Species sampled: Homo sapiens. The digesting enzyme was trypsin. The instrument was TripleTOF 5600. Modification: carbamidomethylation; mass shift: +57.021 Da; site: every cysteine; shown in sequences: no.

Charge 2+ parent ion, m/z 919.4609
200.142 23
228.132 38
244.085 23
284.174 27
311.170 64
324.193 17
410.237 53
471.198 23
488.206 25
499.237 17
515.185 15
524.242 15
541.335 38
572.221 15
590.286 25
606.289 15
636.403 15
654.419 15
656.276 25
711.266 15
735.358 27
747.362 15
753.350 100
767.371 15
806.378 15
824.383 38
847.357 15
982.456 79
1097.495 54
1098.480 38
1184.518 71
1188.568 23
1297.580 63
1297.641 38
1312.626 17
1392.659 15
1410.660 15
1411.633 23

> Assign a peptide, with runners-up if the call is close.
NLTVILSDASAPGEGEHK, probability 0.99

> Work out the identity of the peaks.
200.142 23 a_2
228.132 38 b_2
244.085 23 unassigned
284.174 27 y_2
311.170 64 b_3-H2O
324.193 17 unassigned
410.237 53 b_4-H2O
471.198 23 unassigned
488.206 25 unassigned
499.237 17 unassigned
515.185 15 unassigned
524.242 15 unassigned
541.335 38 b_5
572.221 15 unassigned
590.286 25 unassigned
606.289 15 unassigned
636.403 15 b_6-H2O
654.419 15 b_6
656.276 25 unassigned
711.266 15 unassigned
735.358 27 unassigned
747.362 15 unassigned
753.350 100 y_7
767.371 15 unassigned
806.378 15 y_8-H2O
824.383 38 y_8
847.357 15 unassigned
982.456 79 y_10
1097.495 54 y_11
1098.480 38 unassigned
1184.518 71 y_12
1188.568 23 unassigned
1297.580 63 y_13
1297.641 38 unassigned
1312.626 17 unassigned
1392.659 15 y_14-H2O
1410.660 15 y_14
1411.633 23 unassigned

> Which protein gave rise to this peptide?
5'-3' exoribonuclease 2 (XRN2, Q9H0D6), residues 190 to 207.

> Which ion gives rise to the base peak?
It is y_7 at m/z 753.350: the last 7 residues (PGEGEHK), charge 1+.

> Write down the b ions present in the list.
b2, b5 and b6.

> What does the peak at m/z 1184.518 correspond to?
m/z 1184.518 is labelled y_12, which refers to the last 12 residues (SDASAPGEGEHK), charge 1+.